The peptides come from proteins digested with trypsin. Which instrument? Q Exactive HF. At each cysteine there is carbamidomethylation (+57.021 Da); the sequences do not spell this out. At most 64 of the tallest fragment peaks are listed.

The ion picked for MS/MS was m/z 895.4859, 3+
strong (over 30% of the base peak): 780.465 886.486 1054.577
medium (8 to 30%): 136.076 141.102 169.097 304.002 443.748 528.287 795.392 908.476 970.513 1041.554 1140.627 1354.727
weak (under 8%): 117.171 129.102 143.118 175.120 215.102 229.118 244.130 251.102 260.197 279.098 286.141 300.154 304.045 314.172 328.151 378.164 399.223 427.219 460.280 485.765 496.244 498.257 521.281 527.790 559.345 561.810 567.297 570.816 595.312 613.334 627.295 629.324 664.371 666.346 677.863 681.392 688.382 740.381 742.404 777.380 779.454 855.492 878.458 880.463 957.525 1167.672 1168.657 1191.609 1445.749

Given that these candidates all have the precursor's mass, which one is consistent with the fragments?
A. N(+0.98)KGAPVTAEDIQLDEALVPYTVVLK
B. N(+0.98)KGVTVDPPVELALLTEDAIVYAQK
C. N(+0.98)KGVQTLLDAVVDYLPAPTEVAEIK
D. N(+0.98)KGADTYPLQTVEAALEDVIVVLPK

Choose C, N(+0.98)KGVQTLLDAVVDYLPAPTEVAEIK.

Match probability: 0.98
Annotated peaks: y10 at 1054.577; y8 at 886.486; Imm-Y at 136.076; b10 at 1041.554; b11 at 1140.627; y8 2+ at 443.748; b13 at 1354.727; internal-PA at 169.097; internal-PA-CO at 141.102; b9 at 970.513; b8 at 855.492; y9 at 957.525; internal-PTEVAE at 627.295; internal-PAPTEV at 595.312; y4 at 460.280; b10 2+ at 521.281; b7 at 742.404; y2 at 260.197; y11 at 1167.672; b9 2+ at 485.765; internal-PTEV at 427.219; internal-DAV at 286.141; b11 2+ at 570.816; y5 at 559.345; internal-PTEVA at 498.257; internal-PTE at 328.151; internal-VDY at 378.164; internal-LDAV at 399.223; b13 2+ at 677.863; internal-DY-CO at 251.102; y1-H2O at 129.102; b6 at 629.324; internal-VVD at 314.172; internal-LDA at 300.154; y13 at 1445.749; y10 2+ at 527.790; internal-VD at 215.102; internal-DY at 279.098; b2 at 244.130; y6 at 688.382; internal-LD at 229.118; b11-H2O 2+ at 561.810